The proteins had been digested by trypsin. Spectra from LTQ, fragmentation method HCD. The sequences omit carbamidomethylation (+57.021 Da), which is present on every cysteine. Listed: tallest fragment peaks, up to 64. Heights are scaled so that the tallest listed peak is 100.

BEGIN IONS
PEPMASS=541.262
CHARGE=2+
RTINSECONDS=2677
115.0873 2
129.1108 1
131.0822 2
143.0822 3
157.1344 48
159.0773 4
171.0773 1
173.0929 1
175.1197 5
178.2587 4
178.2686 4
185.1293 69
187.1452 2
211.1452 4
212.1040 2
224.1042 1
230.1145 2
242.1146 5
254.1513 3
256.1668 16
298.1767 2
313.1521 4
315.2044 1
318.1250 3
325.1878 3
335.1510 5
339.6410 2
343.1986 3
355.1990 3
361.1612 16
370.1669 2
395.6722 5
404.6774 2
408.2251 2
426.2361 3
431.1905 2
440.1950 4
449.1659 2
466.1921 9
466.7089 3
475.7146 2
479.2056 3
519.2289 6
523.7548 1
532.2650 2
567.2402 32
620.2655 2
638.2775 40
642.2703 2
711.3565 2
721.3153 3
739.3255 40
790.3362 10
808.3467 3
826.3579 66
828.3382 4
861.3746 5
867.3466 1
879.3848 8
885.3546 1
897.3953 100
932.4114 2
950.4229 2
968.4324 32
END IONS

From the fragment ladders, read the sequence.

Precursor m/z 541.262 at 2+ works out to 1080.509 Da neutral mass.

The y series is read from the C-terminus and starts from water plus a proton (19.018):
y1 175.1197: +156.1019 = R
y2 335.1510: +160.0313 = C(+57.02)
y3 466.1921: +131.0411 = M
y4 567.2402: +101.0481 = T
y5 638.2775: +71.0373 = A
y6 739.3255: +101.0480 = T
y7 826.3579: +87.0324 = S
y8 897.3953: +71.0374 = A
y9 968.4324: +71.0371 = A
Step from the last y ion to MH+: 113.08 = L/I

The b ladder begins at 1.007 (a proton) and is read from the N-terminus:
b2 185.1293: +184.1220 = a gap, perhaps A + L/I
b3 256.1668: +71.0375 = A
b4 343.1986: +87.0318 = S

Result: LAASTATMCR, 1080.506 Da (calculated). Note that the steps do not separate L from I.

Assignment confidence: 99%
Peak assignments: 115.0873 AA-28 internal, 131.0822 AS-28 internal, 143.0822 AA internal, 157.1344 a2, 159.0773 AS internal, 173.0929 TA internal, 175.1197 y1, 185.1293 b2, 212.1040 AAS-18 internal, 230.1145 AAS internal, 256.1668 b3, 315.2044 a4, 318.1250 y2-17, 325.1878 b4-18, 335.1510 y2, 343.1986 b4, 361.1612 y6-18^2, 370.1669 y6^2, 404.6774 y7-18^2, 426.2361 b5-18, 440.1950 y8-18^2, 449.1659 y3-17, 466.1921 y3, 475.7146 y9-18^2, 567.2402 y4, 620.2655 y5-18, 638.2775 y5, 721.3153 y6-18, 739.3255 y6, 808.3467 y7-18, 826.3579 y7, 879.3848 y8-18, 897.3953 y8, 950.4229 y9-18, 968.4324 y9